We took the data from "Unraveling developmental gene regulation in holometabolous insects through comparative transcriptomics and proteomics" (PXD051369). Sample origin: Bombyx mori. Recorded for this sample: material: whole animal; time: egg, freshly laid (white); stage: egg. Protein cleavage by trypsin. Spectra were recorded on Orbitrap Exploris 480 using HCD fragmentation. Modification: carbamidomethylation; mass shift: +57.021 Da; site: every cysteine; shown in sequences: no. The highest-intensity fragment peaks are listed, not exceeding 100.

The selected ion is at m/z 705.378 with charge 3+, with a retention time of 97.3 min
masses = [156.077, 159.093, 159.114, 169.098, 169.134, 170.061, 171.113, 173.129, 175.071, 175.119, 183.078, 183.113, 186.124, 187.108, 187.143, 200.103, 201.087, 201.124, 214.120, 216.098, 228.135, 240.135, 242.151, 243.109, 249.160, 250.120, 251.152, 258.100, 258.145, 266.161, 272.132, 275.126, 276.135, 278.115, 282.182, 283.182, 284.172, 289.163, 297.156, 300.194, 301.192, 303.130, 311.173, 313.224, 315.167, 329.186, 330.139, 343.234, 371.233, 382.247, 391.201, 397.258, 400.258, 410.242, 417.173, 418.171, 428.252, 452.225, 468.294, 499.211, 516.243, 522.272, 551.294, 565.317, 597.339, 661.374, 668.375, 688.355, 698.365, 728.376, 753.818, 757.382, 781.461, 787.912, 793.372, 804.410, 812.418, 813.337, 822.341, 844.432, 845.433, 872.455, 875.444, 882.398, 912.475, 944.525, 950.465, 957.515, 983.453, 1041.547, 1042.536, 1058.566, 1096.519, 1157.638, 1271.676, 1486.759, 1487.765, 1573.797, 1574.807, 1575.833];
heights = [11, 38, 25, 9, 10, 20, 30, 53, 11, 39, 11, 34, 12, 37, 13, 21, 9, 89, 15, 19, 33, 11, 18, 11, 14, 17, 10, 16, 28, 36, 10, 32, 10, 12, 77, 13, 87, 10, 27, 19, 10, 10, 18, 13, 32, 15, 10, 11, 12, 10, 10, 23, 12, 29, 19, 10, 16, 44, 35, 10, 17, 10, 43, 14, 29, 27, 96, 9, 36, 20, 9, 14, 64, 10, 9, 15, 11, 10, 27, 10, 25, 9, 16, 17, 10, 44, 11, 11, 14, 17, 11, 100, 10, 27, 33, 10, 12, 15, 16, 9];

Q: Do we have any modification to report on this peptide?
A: No, none to report.

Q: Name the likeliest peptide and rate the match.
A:
1. ISVAGISSQNVNYIAEAIHK [99%]

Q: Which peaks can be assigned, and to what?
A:
ion	m/z
internal-SV-CO	159.114
internal-SV-H2O	169.098
internal-VA	171.113
a2+	173.129
internal-SS	175.071
internal-AE-H2O	183.078
b2-H2O+	183.113
internal-NV-CO	186.124
internal-SV	187.108
internal-AE	201.087
b2+	201.124
internal-NV	214.120
internal-SQ	216.098
internal-VAG	228.135
internal-SVA-H2O	240.135
internal-AGI	242.151
internal-QN	243.109
internal-NY-CO	250.120
internal-IH	251.152
internal-SVA	258.145
y2-H2O+	266.161
internal-NY	278.115
b3-H2O+	282.182
y2+	284.172
b3+	300.194
internal-SSQ	303.130
internal-SVAG	315.167
internal-AGIS	329.186
a4+	343.234
b4+	371.233
internal-NYI	391.201
y3+	397.258
a5+	400.258
b5-H2O+	410.242
internal-SSQN	417.173
b5+	428.252
y4+	468.294
y5+	597.339
y6+	668.375
y7+	781.461
y16++	872.455
y8+	944.525
b10+	957.515
y9-NH3+	1041.547
y9+	1058.566
y10+	1157.638
y11+	1271.676
y13+	1486.759
y13+ 13C	1487.765
y14+	1573.797
y14+ 13C	1574.807

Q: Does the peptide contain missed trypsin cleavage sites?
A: No missed cleavages.

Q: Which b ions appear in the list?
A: b2, b3, b4, b5 and b10.

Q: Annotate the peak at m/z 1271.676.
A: The signal at m/z 1271.676 is annotated y11+: the last 11 residues (NVNYIAEAIHK), charge 1+.